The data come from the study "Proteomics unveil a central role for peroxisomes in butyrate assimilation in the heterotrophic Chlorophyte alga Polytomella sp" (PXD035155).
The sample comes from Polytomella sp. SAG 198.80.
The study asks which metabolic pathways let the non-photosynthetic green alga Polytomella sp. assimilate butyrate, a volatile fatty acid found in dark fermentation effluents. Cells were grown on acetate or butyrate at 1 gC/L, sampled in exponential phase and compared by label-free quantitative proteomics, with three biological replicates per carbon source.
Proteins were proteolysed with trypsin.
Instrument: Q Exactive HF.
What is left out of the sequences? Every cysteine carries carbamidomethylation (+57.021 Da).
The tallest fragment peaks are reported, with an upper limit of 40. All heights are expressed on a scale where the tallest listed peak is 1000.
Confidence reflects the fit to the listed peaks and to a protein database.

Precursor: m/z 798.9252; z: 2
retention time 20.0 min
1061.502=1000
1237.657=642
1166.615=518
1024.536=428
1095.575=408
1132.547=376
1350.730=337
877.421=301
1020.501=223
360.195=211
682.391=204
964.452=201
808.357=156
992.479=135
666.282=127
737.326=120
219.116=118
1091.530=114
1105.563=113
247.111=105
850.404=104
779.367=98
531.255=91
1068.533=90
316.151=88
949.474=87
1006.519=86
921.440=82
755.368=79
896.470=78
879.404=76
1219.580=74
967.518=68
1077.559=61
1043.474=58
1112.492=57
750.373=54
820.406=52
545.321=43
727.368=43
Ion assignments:
m/z 545.321: y5
m/z 682.391: y6 +H
m/z 896.470: y8 +VD
m/z 967.518: y9 +A
m/z 1024.536: y10 +G
m/z 1095.575: y11 +A
m/z 1166.615: y12 +A
m/z 1237.657: y13 +A
m/z 1350.730: y14 +L
m/z 247.111: b2 +M[+15.9949]V
m/z 360.195: b3 +L
m/z 1006.519: y10-H2O
m/z 1077.559: y11-H2O
m/z 219.116: a2
Match: M[+15.9949]VLAAAGAVDHDALVK
Confidence: secure, 99%
Molecular formula: C69H117N19O22S; Monoisotopic mass: 1595.8341 Da; Explained intensity: 45%; Protein: mitochondrial processing peptidase (PPAR00522_LOCUS13793, A0A7S0V6E6); Protein positions: 240-255; Stretches of unproven order: M1-V2, V9-D10, D12-K16
Probable second peptide in the scan: TDVFAPSGGGASQLCK/2 at m/z 797.88, with b3 316.151, y9 877.421, y10 964.452, y11 1061.502